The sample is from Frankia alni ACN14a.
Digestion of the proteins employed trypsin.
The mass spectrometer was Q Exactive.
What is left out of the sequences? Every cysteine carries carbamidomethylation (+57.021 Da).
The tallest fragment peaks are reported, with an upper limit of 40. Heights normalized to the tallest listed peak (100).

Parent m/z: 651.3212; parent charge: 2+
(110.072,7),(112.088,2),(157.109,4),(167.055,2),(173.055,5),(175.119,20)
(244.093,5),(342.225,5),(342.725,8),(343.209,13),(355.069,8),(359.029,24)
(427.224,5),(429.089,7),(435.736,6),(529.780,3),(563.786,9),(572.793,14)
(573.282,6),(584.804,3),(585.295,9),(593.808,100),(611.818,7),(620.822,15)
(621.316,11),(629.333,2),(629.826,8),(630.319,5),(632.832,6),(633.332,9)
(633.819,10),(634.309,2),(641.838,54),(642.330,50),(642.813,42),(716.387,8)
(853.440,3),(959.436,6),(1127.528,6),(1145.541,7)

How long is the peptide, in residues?
Length: 12 residues.

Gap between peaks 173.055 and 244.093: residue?
A difference of 71.038 is observed; it matches alanine (A), residue mass 71.037.

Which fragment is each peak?
y_1 +R = 175.12, y_3 +PA = 343.21, y_7++ = 435.74, y_9++ +ST = 529.78, y_11++ +GA = 593.81, b_2 +DG = 173.06, b_3 +A = 244.09, b_9 = 959.44, b_11 +PA = 1127.53, y_1-H2O = 157.11, y_6-NH3 = 716.39, y_7-NH3 = 853.44, y_7-NH3++ = 427.22, y_11-H2O++ = 584.80, y_11-NH3++ = 585.30, prec-NH3++ = 642.81, immonium H = 110.07, immonium R-NH3 = 112.09

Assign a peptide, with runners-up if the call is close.
DGASTHSFRPAR
Estimated confidence: very strong, 99%
Lower-ranked matches: nothing close

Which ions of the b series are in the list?
b2, b3, b9 and b11.

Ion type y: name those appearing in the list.
y1, y3, y7, y9 and y11.

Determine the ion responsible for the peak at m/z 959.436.
Ion b_9 is the peak at m/z 959.436: the first 9 residues (DGASTHSFR), charge 1+.

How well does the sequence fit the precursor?
Taking 651.3209 as the calculated m/z, the error equals +0.5 ppm.